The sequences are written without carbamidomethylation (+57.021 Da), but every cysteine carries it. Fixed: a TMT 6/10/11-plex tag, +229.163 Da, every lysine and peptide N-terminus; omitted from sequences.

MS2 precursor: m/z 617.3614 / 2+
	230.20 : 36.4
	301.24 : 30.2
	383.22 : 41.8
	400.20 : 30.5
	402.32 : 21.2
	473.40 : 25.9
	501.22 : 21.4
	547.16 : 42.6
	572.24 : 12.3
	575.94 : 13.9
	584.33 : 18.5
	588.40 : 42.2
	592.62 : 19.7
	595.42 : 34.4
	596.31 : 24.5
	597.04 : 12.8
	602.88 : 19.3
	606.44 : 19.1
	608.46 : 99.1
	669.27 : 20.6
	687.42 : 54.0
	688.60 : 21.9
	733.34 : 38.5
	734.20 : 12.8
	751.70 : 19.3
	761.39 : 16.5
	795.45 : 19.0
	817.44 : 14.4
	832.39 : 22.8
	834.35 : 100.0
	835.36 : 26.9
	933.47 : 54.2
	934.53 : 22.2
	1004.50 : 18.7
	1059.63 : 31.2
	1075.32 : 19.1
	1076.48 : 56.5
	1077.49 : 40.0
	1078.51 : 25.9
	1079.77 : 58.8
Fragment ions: 301.24 (b1); 400.20 (y4); 402.32 (b2); 473.40 (a3); 501.22 (b3); 547.16 (y5); 588.40 (b4); 608.46 (precursor-H2O++); 669.27 (b5-H2O); 687.42 (b5); 688.60 (b5 13C); 733.34 (y7); 734.20 (y7 13C); 832.39 (y8); 834.35 (b6); 835.36 (b6 13C); 933.47 (y9); 934.53 (y9 13C); 1059.63 (b9)
What it could be:
#1 ATVSVFPGAR, probability 0.99
Mods: only the fixed ones | Precursor mass error: +0.2 ppm | Matched intensity: 57% | Bonds covered: 7 of 9 | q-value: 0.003 | Organism: Homo sapiens | Measured neutral mass: 1232.708 Da | Termini: one end was not made by the enzyme | Order taken from the database: P7-A9

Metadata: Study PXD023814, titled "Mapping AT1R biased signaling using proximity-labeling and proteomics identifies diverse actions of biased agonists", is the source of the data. Organism: Homo sapiens. Sample details: material: cells (streptavidin-enriched proximity-labeled proteins); genotype: doxycycline-inducible AT1R-APEX overexpression; extract: biotin-streptavidin enrichment; method: TMT multiplexed labeling, Orbitrap. Proteolytic enzyme: trypsin. Fragmentation technique: CID. Expect fragment mass errors of up to 0.5 m/z.